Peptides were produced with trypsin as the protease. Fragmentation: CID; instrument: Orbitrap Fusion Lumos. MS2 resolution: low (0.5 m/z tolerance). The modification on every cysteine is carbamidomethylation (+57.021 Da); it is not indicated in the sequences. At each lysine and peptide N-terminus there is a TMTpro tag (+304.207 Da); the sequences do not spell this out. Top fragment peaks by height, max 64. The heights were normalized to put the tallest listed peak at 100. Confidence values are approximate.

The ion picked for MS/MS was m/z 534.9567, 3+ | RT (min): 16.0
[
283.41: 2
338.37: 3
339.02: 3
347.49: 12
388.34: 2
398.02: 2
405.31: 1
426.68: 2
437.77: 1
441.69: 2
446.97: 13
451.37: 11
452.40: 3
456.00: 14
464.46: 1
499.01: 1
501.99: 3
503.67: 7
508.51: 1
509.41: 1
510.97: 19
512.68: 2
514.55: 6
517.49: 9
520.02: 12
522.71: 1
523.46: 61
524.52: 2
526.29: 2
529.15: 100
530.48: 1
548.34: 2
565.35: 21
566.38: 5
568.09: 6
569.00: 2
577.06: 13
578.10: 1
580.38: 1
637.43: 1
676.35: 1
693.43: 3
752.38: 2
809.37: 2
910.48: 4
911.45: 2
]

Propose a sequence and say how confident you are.
SSTGDGTQNK - 0.99

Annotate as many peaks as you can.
{"y1": 451.37, "y2": 565.35, "y3": 693.43, "y3^2": 347.49, "b5": 752.38, "b6": 809.37, "b7": 910.48, "b7^2": 456.00, "b8^2": 520.02, "b9^2": 577.06, "b7-H2O^2": 446.97, "b8-H2O^2": 510.97, "prec-H2O^3": 529.15, "y1 M+1": 452.40, "y2 M+1": 566.38, "b7 M+1": 911.45}

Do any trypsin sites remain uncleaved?
Missed cleavages: none.